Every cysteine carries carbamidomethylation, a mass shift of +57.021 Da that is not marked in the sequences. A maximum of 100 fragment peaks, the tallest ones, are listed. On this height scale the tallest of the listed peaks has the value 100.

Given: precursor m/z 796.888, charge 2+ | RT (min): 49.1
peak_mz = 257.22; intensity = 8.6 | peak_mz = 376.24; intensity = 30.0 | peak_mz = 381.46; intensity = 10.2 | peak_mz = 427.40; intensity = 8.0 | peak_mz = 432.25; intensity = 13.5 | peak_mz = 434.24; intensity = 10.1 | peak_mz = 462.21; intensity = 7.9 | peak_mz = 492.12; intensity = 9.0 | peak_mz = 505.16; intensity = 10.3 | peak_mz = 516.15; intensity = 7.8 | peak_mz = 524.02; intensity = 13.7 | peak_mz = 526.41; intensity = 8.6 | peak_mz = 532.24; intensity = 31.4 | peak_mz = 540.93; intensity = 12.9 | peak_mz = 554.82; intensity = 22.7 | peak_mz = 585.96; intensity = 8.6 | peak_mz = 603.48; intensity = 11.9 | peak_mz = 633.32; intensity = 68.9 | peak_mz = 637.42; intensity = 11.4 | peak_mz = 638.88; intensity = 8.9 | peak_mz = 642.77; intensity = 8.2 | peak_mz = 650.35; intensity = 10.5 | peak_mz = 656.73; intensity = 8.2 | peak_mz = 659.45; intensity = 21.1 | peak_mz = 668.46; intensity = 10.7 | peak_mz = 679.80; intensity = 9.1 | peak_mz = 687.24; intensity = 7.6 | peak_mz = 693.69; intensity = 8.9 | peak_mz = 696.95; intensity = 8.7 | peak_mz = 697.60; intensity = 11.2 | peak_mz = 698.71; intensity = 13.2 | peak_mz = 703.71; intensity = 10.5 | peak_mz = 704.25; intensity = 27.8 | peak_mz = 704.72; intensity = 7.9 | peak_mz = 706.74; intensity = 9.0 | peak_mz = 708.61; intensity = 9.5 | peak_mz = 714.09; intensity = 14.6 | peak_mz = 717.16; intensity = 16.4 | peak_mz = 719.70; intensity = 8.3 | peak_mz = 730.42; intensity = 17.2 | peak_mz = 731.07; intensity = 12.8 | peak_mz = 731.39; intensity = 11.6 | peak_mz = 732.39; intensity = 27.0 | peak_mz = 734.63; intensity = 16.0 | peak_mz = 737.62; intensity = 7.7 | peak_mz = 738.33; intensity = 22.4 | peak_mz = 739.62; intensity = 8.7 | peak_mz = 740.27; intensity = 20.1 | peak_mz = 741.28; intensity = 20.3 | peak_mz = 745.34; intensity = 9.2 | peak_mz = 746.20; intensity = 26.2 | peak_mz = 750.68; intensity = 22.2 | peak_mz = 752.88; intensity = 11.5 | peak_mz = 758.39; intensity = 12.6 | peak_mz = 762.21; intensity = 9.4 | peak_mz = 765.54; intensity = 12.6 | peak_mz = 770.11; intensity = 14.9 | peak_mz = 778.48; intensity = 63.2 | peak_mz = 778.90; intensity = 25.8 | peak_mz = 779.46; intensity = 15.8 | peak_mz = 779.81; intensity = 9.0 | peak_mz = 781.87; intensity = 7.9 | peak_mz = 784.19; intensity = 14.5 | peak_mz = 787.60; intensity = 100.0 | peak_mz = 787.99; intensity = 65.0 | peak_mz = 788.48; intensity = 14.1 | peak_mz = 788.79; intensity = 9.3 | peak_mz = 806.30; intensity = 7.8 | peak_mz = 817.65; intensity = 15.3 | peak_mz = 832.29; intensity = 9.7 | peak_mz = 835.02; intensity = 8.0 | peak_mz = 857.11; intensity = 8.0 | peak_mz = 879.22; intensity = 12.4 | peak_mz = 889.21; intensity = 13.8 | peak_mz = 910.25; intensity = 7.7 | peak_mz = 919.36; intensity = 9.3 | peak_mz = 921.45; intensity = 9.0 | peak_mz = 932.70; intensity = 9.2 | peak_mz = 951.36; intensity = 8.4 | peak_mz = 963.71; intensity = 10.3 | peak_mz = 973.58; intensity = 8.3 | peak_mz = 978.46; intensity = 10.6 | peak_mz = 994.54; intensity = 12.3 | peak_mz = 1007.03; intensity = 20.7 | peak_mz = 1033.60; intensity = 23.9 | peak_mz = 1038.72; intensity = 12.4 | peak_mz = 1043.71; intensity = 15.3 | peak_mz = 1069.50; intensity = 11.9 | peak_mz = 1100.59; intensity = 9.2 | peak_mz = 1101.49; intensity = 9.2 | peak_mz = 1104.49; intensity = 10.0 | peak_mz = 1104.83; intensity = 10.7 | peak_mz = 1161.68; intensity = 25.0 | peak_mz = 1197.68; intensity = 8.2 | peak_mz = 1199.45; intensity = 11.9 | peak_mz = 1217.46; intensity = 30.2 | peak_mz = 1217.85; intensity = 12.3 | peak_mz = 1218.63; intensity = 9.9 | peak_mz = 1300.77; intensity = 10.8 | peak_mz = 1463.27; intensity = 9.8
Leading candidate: STDQGATDLATGVTQK (secure, 99%)
PTMs: none
Elemental formula: C64H109N19O28
Cleavages seen: 7 of 15
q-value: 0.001
Species: Prymnesium parvum
Precursor neutral mass: 1591.761 Da
Peak annotations: 257.22 = y2-H2O, 376.24 = y3, 432.25 = b4, 532.24 = y5, 633.32 = y6, 687.24 = y7-NH3, 704.25 = y7, 787.60 = prec-H2O 2+, 889.21 = b9, 1033.60 = y10, 1104.49 = y11, 1161.68 = y12, 1199.45 = b13-H2O, 1217.46 = b13

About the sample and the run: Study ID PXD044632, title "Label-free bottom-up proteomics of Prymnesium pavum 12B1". The sample was obtained from Prymnesium parvum. Conditions of this sample: strain: 12B1; material: lyophilized cell pellet; extract: tryptic peptides (urea/SDS lysate). Digested with trypsin. The fragmentation method was CID, and the measurements were made on Orbitrap Fusion. MS2 resolution: low (0.5 m/z tolerance).